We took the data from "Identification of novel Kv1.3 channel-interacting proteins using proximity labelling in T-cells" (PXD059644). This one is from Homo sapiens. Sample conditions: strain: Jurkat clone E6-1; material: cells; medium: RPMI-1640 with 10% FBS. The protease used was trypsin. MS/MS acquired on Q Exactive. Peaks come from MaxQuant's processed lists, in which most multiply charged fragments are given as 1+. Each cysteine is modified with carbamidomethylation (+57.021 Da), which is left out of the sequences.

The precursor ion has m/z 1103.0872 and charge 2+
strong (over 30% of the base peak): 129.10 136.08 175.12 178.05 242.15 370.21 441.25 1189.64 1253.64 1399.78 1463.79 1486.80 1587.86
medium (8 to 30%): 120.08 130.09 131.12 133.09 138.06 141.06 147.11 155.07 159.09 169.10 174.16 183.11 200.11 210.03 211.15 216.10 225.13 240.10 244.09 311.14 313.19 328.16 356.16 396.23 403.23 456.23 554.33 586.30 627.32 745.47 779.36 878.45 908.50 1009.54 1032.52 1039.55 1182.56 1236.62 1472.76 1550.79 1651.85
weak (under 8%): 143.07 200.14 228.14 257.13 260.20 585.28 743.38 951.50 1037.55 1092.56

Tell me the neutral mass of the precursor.
Applying (m/z − 1.00728) × 2 yields 2204.160 Da.

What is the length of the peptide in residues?
20 amino acid residues.

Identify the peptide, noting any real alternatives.
IQQALTSPLPM(+15.99)TPILEGSHR
Confidence: 99%

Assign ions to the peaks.
175.12	y1
456.23	y4
585.28	y5
908.50	y8
1009.54	y9
1253.64	y11
627.32	y11^2
1463.79	y13
1550.79	y14
1651.85	y15
242.15	b2
370.21	b3
441.25	b4
554.33	b5
1189.64	y11-CH4SO
1236.62	y11-NH3
1399.78	y13-CH4SO
1486.80	y14-CH4SO
1587.86	y15-CH4SO
1037.55	y19-H2O^2
225.13	b2-NH3
313.19	internal QAL
328.16	internal QQA

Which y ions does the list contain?
y1, y4, y5, y8, y9, y11, y13, y14 and y15.